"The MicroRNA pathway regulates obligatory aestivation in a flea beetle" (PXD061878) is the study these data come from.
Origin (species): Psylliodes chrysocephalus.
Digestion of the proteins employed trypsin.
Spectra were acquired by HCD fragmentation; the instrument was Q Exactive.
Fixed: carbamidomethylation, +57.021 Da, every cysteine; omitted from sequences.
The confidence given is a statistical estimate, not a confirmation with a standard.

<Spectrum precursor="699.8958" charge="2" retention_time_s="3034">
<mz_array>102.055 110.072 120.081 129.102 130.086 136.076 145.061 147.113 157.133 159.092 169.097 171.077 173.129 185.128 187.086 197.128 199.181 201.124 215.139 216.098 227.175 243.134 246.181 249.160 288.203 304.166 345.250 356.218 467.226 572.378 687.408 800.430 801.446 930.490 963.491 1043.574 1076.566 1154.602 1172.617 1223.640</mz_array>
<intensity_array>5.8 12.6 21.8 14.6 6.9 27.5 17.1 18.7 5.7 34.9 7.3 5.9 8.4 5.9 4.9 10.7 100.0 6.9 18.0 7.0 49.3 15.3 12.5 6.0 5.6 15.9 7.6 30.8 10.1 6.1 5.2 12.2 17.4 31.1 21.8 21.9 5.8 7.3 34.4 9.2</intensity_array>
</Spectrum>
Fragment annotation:
m/z 147.113: y1
m/z 246.181: y2
m/z 345.250: y3
m/z 572.378: y5
m/z 687.408: y6
m/z 801.446: y7
m/z 930.490: y8
m/z 1043.574: y9
m/z 1172.617: y10
m/z 227.175: b2
m/z 356.218: b3
m/z 129.102: y1-H2O
m/z 130.086: y1-NH3
m/z 1154.602: y10-H2O
m/z 199.181: a2
m/z 215.139: internal-IE-CO
m/z 243.134: internal-IE
m/z 102.055: immonium E
ID: LIEIENDNLVVK
How sure: confident
Monoisotopic mass: 1397.7766 Da
Error: +0.3 ppm
Cleavages seen: 9 of 11
Protein: ER membrane protein complex subunit 1 (PSYICH_LOCUS14449, A0A9P0D858)
Location: 249-260
Protein's organism: Psylliodes chrysocephalus
Order taken from the database: N8-L9